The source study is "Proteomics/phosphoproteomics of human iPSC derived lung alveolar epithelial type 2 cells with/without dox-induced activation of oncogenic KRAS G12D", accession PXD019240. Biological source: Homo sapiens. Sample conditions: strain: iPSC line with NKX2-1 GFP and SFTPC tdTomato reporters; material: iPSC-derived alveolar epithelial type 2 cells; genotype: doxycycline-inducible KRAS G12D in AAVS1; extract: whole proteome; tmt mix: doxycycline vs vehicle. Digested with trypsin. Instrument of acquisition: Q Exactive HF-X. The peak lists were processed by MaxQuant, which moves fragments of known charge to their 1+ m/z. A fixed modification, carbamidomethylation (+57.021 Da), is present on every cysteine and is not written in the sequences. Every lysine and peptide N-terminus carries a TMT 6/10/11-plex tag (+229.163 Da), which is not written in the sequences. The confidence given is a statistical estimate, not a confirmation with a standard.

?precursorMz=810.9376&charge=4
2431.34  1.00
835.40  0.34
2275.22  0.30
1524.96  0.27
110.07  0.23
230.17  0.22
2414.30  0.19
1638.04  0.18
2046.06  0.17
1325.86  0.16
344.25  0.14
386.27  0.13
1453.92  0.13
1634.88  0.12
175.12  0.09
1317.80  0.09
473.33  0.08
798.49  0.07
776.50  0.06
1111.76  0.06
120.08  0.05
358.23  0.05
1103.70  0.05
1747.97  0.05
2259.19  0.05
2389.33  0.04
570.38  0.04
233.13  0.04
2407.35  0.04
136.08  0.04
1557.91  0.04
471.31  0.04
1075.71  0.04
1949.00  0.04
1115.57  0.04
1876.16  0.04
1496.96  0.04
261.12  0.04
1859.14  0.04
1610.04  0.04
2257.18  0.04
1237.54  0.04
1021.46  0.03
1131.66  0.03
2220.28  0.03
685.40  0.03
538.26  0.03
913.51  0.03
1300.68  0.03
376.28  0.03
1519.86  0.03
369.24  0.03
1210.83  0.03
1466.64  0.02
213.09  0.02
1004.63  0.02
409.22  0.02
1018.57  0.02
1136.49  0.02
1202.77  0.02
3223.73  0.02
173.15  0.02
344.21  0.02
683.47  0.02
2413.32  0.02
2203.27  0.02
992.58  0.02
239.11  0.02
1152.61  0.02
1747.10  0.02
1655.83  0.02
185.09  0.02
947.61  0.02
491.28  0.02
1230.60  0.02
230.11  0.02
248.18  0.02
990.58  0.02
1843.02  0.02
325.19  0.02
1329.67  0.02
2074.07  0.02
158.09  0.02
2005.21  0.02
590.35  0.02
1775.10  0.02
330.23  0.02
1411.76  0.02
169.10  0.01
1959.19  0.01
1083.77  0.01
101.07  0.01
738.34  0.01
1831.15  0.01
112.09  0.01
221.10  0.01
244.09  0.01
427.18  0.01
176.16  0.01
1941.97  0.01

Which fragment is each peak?
- y1, 175.12
- y3, 409.22
- y4, 538.26
- y6, 738.34
- y7, 835.40
- y9, 1021.46
- y10, 1136.49
- y11, 1237.54
- y13, 1466.64
- b1, 358.23
- b2, 471.31
- b3, 570.38
- b4, 683.47
- b6, 1111.76
- b7, 1210.83
- b8, 1325.86
- b9, 1453.92
- b10, 1524.96
- b11, 1638.04
- b12, 1775.10
- b13, 1876.16
- b16, 2220.28
- y1-NH3, 158.09
- y4-NH3 2+, 261.12
- b16-NH3, 2203.27
- b18-NH3, 2389.33
- a1, 330.23
- a6, 1083.77
- a10, 1496.96
- a11, 1610.04
- a12, 1747.10
- internal PAEE, 427.18
- imm. Q, 101.07
- imm. H, 110.07
- imm. R-NH3, 112.09
- imm. Y, 136.08
- intact tag, 230.17

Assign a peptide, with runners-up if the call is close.
  QIVLAKVDQALHTQTDADPAEEYAR (prob. 0.99)

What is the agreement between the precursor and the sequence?
m/z (calc) = 810.9371; error = +0.6 ppm.